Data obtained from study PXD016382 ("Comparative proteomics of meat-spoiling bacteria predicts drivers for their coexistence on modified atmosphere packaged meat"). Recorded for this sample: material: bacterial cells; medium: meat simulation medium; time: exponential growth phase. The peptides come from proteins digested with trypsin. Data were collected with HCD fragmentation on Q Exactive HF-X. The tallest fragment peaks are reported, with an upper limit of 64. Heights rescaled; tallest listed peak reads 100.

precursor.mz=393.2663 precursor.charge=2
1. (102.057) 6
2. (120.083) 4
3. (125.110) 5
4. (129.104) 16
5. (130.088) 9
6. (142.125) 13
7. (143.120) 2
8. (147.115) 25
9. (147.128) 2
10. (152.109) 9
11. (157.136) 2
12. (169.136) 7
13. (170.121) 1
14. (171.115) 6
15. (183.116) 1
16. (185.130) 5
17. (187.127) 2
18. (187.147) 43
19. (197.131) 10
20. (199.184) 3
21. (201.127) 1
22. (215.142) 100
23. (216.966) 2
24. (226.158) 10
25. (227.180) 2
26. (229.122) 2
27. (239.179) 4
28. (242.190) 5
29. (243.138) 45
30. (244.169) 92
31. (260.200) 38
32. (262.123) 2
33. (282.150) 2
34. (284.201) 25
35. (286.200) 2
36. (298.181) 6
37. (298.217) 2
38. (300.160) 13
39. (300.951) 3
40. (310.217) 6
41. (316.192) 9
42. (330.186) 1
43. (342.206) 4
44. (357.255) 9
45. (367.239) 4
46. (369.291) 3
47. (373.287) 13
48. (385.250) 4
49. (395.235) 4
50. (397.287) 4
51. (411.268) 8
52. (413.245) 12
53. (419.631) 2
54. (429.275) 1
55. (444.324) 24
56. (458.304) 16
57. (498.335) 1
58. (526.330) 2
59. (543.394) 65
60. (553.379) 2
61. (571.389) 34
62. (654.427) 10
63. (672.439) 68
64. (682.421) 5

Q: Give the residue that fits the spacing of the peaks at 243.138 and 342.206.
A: The residue mass of valine (V) is 99.068, which matches the gap of 99.068.

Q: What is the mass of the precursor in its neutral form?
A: A neutral mass of 784.518 Da follows from (m/z − 1.00728) × 2.

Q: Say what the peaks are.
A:
147.115  y_1 +K
260.200  y_2 +L
373.287  y_3 +I
444.324  y_4 +A
543.394  y_5 +V
672.439  y_6 +E
243.138  b_2 +LE
342.206  b_3 +V
413.245  b_4 +A
526.330  b_5 +I
129.104  y_1-H2O
130.088  y_1-NH3
242.190  y_2-H2O
654.427  y_6-H2O
395.235  b_4-H2O
215.142  a_2
385.250  a_4
498.335  a_5
143.120  int VA-CO
157.136  int AI-CO
171.115  int VA
185.130  int AI
199.184  int IL-CO
201.127  int EV-CO
227.180  int IL
229.122  int EV
282.150  int EVA-H2O
284.201  int VAI
298.217  int AIL
300.160  int EVA
397.287  int VAIL
102.057  imm(E)

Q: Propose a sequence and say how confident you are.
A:
1) LEVAILK	95%
Probably co-isolated: LTITIPK (2+, m/z 393.27): y_2 244.169, y_3 357.255, b_4 429.275, y_4 458.304, y_5 571.389